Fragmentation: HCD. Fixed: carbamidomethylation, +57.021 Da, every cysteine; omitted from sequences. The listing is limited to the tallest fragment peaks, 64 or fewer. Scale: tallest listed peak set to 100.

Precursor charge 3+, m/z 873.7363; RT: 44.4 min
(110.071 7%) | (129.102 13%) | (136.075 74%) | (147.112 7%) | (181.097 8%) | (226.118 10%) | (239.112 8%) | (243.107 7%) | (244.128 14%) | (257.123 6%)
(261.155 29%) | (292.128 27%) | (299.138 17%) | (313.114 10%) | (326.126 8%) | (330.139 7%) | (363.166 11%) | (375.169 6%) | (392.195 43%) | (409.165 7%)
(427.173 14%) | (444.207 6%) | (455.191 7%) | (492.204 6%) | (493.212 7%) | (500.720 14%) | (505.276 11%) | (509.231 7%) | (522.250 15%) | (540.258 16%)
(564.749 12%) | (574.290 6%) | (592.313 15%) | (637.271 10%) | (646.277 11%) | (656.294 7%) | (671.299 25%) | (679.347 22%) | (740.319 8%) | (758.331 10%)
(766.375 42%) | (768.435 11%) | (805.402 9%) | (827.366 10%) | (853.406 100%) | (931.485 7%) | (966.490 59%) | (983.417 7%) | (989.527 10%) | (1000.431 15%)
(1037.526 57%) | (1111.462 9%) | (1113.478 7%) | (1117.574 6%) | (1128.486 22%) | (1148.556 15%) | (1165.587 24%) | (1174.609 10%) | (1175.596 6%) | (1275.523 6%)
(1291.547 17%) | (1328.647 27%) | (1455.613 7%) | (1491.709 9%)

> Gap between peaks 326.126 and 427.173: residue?
Observed difference: 101.047. Matching residue: threonine (T). Residue mass: 101.048.

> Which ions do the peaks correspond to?
y_1 +K	147.112
y_2 +N	261.155
y_3 +M	392.195
y_4 +I	505.276
y_5 +S	592.313
y_6 +S	679.347
y_7 +S	766.375
y_8 +S	853.406
y_9 +L	966.490
y_10 +A	1037.526
y_11 +Q	1165.587
y_12 +Y	1328.647
y_13 +Y	1491.709
b_3 +GMH	326.126
b_4 +T	427.173
b_5 +L	540.258
b_6 +M	671.299
b_7 +S	758.331
b_9 +NQ	1000.431
b_9^2+	500.720
b_10 +Q	1128.486
b_10^2+	564.749
b_11 +Y	1291.547
b_11^2+	646.277
b_14^2+ +YQA	827.366
y_1-H2O	129.102
y_2-NH3	244.128
y_3-NH3	375.169
y_11-NH3	1148.556
y_11-H2O^2+	574.290
b_4-H2O	409.165
b_5-H2O	522.250
b_7-H2O	740.319
b_9-NH3^2+	492.204
b_10-NH3	1111.462
b_11-H2O^2+	637.271
internal HT	239.112
internal NQ	243.107
internal QQ	257.123
internal QY	292.128
internal SNQ	330.139
internal YQA	363.166
internal QYY	455.191
immonium H	110.071
immonium Y	136.075

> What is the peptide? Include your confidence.
GMHTLMSNQQYYQALSSSSIMNK (prob. 99%)

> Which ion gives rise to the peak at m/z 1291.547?
The signal at m/z 1291.547 corresponds to b_11, namely the first 11 residues (GMHTLMSNQQY), charge 1+.

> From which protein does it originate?
Tropomodulin-1 (TMOD1, P28289), residues 136 to 158.

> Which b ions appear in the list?
b3, b4, b5, b6, b7, b9, b10, b11 and b14.

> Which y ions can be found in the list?
y1, y2, y3, y4, y5, y6, y7, y8, y9, y10, y11, y12 and y13.